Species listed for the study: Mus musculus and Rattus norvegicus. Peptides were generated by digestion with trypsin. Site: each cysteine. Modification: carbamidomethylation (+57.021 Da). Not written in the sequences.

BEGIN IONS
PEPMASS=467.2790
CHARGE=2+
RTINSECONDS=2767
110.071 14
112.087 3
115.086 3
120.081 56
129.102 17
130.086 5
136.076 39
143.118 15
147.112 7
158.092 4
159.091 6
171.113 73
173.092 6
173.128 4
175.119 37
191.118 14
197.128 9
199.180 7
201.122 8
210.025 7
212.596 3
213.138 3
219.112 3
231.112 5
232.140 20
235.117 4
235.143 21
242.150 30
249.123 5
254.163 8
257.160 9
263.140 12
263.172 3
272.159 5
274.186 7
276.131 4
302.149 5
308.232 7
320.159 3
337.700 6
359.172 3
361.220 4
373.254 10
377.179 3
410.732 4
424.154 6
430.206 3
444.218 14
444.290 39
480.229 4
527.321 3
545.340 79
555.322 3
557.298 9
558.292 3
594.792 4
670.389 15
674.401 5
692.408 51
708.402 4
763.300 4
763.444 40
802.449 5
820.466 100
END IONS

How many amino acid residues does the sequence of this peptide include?
Residue count: 9.

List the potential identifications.
LGAFTAVVR
Confidence: firm

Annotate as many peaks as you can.
- 112.09: Imm-R-NH3
- 120.08: Imm-F
- 143.12: a2
- 158.09: y1-NH3
- 171.11: b2
- 173.09: internal TA
- 175.12: y1
- 191.12: internal AF-CO
- 219.11: internal AF
- 231.11: internal FT-H2O
- 242.15: b3
- 249.12: internal FT
- 257.16: y2-NH3
- 272.16: internal TAV
- 274.19: y2
- 276.13: internal GAF
- 302.15: internal AFT-H2O
- 320.16: internal AFT
- 337.70: y6-H2O²⁺
- 373.25: y3
- 377.18: internal GAFT
- 410.73: y8²⁺
- 444.29: y4
- 545.34: y5
- 674.40: y6-H2O
- 692.41: y6
- 763.44: y7
- 802.45: y8-H2O
- 820.47: y8

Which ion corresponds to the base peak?
Peak m/z 820.466 -> y8: the last 8 residues (GAFTAVVR), charge 1+.

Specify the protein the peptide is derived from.
Receptor-type tyrosine-protein phosphatase S (Ptprs, B0V2N1, Mus musculus), residues 589 to 597; the same sequence is also encoded elsewhere (other genes: 4).

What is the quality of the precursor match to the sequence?
m/z (calc) = 467.2795; error = -1.0 ppm.